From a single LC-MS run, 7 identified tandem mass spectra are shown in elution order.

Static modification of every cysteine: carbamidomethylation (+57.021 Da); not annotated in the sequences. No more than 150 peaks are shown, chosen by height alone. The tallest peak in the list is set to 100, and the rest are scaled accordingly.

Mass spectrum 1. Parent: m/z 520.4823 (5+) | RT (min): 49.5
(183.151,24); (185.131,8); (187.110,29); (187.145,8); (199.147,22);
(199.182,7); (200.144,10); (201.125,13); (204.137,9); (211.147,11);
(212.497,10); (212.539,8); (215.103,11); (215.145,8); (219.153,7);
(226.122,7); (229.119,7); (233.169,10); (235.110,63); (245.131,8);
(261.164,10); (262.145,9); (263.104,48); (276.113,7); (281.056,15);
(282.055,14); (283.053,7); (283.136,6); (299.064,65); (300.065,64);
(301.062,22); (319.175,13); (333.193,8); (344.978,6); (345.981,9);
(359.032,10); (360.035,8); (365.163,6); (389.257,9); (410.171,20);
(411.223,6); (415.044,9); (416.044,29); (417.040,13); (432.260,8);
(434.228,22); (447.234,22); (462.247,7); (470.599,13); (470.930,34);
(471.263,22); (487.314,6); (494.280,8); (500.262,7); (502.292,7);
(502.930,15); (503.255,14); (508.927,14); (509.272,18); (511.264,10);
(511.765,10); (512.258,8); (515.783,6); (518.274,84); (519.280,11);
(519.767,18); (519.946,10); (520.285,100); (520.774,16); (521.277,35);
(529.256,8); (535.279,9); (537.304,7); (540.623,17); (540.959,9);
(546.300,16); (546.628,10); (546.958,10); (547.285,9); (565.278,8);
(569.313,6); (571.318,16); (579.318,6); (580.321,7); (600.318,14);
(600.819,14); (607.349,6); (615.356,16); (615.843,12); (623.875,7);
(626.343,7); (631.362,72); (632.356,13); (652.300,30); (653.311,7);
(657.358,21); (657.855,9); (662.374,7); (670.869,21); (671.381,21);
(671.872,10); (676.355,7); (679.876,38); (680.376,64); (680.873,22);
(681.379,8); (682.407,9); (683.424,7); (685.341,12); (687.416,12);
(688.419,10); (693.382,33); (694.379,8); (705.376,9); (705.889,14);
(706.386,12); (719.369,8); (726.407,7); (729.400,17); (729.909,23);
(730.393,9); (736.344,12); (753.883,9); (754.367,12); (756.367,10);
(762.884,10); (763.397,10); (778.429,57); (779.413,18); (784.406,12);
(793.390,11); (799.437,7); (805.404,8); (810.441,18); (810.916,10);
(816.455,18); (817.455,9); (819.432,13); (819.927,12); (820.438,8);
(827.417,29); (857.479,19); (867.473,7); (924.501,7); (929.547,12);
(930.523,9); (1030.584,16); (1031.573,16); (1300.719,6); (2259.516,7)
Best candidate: AGLNVHNSHVTGLHSLPIVSMTADK
Probability correct: 0.90
Share of listed intensity explained: 8%; Organism: Homo sapiens; Residues whose order the peaks leave open: A1-S8, H9-H14, P17-I18, T22-A23, D24-K25
Identified fragments:
ion	m/z
y2+	262.145
y5++	283.136
y4+	434.228
b15+++	508.927
y6+	652.300
b14++	719.369
b15-H2O++	753.883
b15-NH3++	754.367
b15++	762.884
b8+	793.390
b16-H2O++	810.441
b16-NH3++	810.916
b16++	819.432
b16++ M+1	819.927
b18++	924.501

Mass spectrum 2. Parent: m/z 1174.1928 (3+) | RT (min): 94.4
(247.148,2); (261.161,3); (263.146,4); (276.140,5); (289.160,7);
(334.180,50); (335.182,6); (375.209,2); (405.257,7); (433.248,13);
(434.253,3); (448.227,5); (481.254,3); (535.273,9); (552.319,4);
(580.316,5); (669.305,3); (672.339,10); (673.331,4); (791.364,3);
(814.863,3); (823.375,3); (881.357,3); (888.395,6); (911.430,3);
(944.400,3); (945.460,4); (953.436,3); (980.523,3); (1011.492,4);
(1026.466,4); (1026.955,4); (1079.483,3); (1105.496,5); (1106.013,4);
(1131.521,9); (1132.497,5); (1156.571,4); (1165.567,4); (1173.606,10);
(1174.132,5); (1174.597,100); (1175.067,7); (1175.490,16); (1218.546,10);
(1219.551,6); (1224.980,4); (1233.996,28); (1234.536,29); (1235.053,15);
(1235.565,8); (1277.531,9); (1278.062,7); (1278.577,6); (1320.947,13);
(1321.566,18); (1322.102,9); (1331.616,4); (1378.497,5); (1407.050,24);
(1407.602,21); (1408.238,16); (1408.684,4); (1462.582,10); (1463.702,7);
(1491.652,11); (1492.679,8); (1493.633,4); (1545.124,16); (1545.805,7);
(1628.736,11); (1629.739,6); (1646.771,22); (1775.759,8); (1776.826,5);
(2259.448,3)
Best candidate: GLYVFQGDSSPCSAFEFHCLSGECIHSSWR
Probability correct: 0.90
Share of listed intensity explained: 30%; Organism: Homo sapiens; Residues whose order the peaks leave open: G1-Y3, Q6-S9, S10-C12, S13-A14, F15-E16, G22-E23, C24-I25, S28-R30
Identified fragments:
ion	m/z
b3+	334.180
b3+ M+1	335.182
b4+	433.248
b4+ M+1	434.253
y3+	448.227
y4+	535.273
a5+	552.319
b5+	580.316
y5+	672.339
y13++	814.863
y14++	888.395
y15-NH3++	944.400
y7+	945.460
y16++	1026.466
y18++	1105.496
y9+	1131.521
y10+	1218.546
y10+ M+1	1219.551
y21++	1277.531
y11+	1331.616
y25-NH3++	1462.582
y12+	1491.652
b26++	1493.633
y13+	1628.736
y13+ M+1	1629.739
y14+	1775.759

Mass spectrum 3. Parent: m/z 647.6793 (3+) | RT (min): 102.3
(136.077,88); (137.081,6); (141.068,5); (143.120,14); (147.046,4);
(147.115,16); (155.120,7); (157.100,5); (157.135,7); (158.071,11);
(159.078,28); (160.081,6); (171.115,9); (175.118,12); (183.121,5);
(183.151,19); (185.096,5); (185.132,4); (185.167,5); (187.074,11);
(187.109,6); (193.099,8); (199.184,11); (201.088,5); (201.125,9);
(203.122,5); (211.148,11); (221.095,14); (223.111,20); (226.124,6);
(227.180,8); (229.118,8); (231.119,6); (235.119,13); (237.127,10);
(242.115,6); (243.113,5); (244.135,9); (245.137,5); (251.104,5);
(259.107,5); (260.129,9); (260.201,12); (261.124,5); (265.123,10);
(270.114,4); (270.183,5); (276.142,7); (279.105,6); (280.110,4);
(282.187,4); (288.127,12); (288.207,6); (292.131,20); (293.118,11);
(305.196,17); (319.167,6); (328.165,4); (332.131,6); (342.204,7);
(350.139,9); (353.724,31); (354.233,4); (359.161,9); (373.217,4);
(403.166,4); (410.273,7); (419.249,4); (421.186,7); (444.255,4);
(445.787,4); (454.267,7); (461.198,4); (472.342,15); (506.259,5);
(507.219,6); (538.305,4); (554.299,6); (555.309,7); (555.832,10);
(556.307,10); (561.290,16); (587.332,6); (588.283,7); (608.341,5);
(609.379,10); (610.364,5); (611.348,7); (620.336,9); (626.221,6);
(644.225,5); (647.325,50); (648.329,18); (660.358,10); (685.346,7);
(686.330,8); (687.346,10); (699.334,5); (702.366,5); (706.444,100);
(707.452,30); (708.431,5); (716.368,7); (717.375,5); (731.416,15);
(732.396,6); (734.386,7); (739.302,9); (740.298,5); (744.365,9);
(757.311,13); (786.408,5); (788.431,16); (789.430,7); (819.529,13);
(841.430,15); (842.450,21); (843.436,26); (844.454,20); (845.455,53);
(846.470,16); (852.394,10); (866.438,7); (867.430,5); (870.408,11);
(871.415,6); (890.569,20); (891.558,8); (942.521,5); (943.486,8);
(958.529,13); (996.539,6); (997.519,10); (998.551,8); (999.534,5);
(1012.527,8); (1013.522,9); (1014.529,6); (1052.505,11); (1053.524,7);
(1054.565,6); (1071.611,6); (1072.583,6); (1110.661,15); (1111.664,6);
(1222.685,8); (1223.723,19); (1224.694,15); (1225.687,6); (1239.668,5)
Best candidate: SYDYDLIIIGGGSGGLAAAK
Probability correct: 0.90
Share of listed intensity explained: 20%; Organism: Homo sapiens; Residues whose order the peaks leave open: S1-Y2, D3-D5, G12-A19
Identified fragments:
ion	m/z
imm Y	136.077
imm Y M+1	137.081
y1+	147.115
y2-NH3+	201.125
a2+	223.111
b2+	251.104
int. GGGS	259.107
int. DLI	342.204
b5-H2O+	626.221
b5+	644.225
y9+	731.416
b6-H2O+	739.302
b6+	757.311
y10+	788.431
y10+ M+1	789.430
y11+	845.455
b7-H2O+	852.394
b7+	870.408
b7+ M+1	871.415
y12+	958.529
y13+	1071.611

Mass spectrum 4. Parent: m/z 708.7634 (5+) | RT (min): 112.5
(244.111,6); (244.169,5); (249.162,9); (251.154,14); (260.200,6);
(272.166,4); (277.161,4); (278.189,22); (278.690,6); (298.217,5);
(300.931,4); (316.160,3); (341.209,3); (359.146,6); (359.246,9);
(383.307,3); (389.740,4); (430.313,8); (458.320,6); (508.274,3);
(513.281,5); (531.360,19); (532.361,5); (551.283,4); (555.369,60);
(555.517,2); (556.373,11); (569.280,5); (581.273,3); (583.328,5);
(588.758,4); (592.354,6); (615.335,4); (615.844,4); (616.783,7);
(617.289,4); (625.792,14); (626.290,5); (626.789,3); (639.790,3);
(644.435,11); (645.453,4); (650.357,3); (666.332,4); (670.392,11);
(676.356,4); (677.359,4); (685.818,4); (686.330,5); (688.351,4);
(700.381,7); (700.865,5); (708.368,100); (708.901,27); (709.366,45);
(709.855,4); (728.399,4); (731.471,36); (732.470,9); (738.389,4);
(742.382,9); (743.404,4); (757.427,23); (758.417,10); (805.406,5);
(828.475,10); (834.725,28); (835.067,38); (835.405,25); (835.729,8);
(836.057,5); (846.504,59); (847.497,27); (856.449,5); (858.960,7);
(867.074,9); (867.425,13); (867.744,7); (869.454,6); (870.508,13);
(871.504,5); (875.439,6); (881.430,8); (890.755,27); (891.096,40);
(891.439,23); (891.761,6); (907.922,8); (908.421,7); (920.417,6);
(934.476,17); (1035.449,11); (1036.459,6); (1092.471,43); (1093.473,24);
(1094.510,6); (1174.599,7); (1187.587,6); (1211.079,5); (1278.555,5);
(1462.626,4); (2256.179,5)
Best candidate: HLDLIYNFGCHLTDDYRPGVDPALSDPVLAR
Probability correct: 0.90
Share of listed intensity explained: 34%; Organism: Homo sapiens; Residues whose order the peaks leave open: H1-L2, D3-I5, Y6-N7, F8-H11, L12-D15, Y16-D21, L29-R31
Identified fragments:
ion	m/z
b2+	251.154
y5++	278.189
y5++ M+1	278.690
y3+	359.246
y4+	458.320
y5+	555.369
y5+ M+1	556.373
b5+	592.354
y6+	670.392
b11++	685.818
y7+	757.427
b21+++	834.725
b21+++ M+1	835.067
b21+++ M+2	835.405
b22+++	867.074
b7+	869.454
y8+	870.508
y8+ M+1	871.504
b23+++	890.755
b23+++ M+1	891.096
b23+++ M+2	891.439
b15++	907.922
b15++ M+1	908.421

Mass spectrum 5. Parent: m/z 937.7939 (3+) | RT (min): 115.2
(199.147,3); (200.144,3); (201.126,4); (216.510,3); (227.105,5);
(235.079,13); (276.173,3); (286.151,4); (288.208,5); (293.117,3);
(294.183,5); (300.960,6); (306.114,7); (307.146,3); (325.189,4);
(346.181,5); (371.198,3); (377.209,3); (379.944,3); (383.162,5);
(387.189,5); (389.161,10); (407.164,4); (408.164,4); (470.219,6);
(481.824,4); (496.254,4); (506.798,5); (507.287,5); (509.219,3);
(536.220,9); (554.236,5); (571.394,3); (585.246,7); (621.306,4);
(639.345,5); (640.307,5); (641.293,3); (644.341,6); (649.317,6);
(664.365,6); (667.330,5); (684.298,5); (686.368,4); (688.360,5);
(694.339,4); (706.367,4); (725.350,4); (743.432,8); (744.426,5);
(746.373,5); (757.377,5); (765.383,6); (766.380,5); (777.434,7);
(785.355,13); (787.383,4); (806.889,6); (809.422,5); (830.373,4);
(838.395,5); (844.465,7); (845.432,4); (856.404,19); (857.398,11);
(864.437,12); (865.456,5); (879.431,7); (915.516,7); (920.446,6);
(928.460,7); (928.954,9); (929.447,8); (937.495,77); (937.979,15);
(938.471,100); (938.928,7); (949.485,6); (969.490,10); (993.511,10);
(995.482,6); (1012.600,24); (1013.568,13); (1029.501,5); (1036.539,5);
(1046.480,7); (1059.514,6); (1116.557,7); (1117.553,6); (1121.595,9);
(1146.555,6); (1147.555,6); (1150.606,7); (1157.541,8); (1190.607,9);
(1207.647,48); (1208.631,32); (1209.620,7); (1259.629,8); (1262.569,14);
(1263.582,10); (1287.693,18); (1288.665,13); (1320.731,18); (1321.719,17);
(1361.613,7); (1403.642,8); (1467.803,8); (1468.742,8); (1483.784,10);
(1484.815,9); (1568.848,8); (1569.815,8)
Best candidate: VDAYDRPELSLGSYEFLATVDYCK
Probability correct: 0.90
Share of listed intensity explained: 11%; Organism: Homo sapiens; Residues whose order the peaks leave open: V1-L9, G12-E15, C23-K24
Identified fragments:
ion	m/z
y4++	293.117
y2+	307.146
y3+	470.219
y4+	585.246
b11-H2O++	621.306
y5+	684.298
y6+	785.355
y7-H2O+	838.395
y7+	856.404
y8+	969.490
b9+	1059.514
y9+	1116.557
y9+ M+1	1117.553
b10+	1146.555
b10+ M+1	1147.555
b11+	1259.629
Probably co-isolated: LSDALAVEDDQVAPVPLNVVETSSSVR (3+), giving b2+ 201.126, b4+ 387.189, y7+ 765.383, b11+ 1157.541, y12+ 1287.693

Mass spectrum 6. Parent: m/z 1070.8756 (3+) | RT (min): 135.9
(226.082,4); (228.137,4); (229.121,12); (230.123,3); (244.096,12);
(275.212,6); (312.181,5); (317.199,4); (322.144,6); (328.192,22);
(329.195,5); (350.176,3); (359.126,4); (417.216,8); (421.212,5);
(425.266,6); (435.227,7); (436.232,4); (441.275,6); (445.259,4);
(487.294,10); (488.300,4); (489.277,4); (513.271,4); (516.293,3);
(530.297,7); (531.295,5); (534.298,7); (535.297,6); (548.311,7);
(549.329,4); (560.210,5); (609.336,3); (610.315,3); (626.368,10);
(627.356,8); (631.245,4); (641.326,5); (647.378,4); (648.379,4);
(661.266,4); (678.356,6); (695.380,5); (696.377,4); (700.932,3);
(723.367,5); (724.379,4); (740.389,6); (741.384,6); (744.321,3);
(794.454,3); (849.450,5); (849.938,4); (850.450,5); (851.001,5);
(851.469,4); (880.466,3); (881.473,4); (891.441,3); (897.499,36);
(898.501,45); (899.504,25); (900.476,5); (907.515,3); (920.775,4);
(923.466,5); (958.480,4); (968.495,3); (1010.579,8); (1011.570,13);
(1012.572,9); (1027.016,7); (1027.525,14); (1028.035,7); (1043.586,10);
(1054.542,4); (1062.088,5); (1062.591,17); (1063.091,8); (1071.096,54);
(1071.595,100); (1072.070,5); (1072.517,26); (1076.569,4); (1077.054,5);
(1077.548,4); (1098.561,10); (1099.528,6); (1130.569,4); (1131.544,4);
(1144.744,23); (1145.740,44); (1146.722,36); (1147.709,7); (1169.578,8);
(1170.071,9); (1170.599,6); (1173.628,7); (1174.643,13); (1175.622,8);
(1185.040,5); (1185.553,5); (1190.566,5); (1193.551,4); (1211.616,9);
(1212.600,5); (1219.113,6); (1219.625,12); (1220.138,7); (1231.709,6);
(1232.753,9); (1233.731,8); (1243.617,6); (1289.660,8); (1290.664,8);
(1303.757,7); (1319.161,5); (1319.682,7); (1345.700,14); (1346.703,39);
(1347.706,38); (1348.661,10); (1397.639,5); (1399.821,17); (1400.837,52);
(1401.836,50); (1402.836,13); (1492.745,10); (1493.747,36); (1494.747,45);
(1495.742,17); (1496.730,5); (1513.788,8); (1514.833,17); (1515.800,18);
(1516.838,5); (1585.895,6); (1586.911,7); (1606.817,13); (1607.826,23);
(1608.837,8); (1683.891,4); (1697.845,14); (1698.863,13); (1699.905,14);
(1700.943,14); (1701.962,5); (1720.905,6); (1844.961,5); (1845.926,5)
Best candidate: NEDSQSIVWVHAFPELFLSCLNHPDKK
Probability correct: 0.90
Share of listed intensity explained: 10%; Organism: Homo sapiens; Residues whose order the peaks leave open: N1-E2, S4-Q5, S6-I7, P14-F17, L18-C20, L21-H23, P24-D25
Identified fragments:
ion	m/z
b2-H2O+	226.082
b2+	244.096
y2+	275.212
b3+	359.126
y4+	487.294
y4+ M+1	488.300
y14++	849.450
y7+	851.469
y16++	958.480
y17++	1027.016
y17++ M+1	1027.525
y17++ M+2	1028.035
y18++	1076.569
y19++	1169.578
y19++ M+1	1170.071
y10+	1211.616
y20++	1219.113
y22++	1319.161
y14+	1697.845
y14+ M+1	1698.863
y15+	1844.961

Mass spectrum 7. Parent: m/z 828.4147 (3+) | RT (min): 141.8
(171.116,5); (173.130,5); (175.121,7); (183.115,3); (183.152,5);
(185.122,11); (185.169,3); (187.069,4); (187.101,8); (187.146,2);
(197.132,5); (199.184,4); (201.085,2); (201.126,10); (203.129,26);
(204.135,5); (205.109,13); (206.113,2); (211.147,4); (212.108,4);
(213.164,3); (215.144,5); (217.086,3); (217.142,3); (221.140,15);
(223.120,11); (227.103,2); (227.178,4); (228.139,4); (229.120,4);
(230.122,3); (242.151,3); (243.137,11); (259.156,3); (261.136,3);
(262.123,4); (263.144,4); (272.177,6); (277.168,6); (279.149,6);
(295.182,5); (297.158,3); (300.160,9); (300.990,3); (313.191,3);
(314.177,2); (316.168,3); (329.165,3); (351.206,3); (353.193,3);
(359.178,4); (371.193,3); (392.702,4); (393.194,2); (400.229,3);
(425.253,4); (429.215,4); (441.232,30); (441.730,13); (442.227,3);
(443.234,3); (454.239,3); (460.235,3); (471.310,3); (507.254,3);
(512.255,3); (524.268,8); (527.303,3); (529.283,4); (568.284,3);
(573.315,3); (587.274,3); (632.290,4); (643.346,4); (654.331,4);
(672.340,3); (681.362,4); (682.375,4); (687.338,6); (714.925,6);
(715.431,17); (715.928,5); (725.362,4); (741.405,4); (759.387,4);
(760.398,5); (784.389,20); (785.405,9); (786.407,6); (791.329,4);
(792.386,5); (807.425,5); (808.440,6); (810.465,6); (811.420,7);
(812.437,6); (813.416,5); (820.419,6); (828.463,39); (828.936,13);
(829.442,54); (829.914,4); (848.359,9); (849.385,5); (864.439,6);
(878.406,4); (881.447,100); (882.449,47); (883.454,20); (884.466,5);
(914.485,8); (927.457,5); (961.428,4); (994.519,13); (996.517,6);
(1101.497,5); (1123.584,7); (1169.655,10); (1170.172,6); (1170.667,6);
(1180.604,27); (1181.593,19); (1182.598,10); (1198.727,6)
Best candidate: IEACMWGIGTAIGELPPYFMAR
Probability correct: 0.99
Share of listed intensity explained: 38%; Organism: Homo sapiens; Residues whose order the peaks leave open: I1-E2, C4-W6, G9-I12, F19-A21
Identified fragments:
ion	m/z
y1+	175.121
a2+	215.144
int. GIG	228.139
int. AIG	242.151
b2+	243.137
int. IGE	300.160
b3+	314.177
y6++	392.702
y7++	441.232
y7++ M+1	441.730
y4-NH3+	507.254
y4+	524.268
y5+	687.338
y6+	784.389
b6+	791.329
b7+	848.359
y7+	881.447
y7+ M+1	882.449
y7+ M+2	883.454
b8+	961.428
y8+	994.519
y18-H2O++	996.517
b10-H2O+	1101.497
y9+	1123.584
y10+	1180.604

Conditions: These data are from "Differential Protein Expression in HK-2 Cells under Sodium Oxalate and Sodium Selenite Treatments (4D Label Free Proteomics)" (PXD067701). The sample was taken from Homo sapiens. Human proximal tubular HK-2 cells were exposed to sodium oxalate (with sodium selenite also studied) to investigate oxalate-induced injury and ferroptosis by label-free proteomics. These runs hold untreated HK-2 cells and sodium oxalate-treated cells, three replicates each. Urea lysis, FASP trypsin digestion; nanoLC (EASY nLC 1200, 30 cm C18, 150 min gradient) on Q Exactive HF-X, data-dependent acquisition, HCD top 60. The peptides result from digestion with trypsin. Fragmentation was carried out by HCD.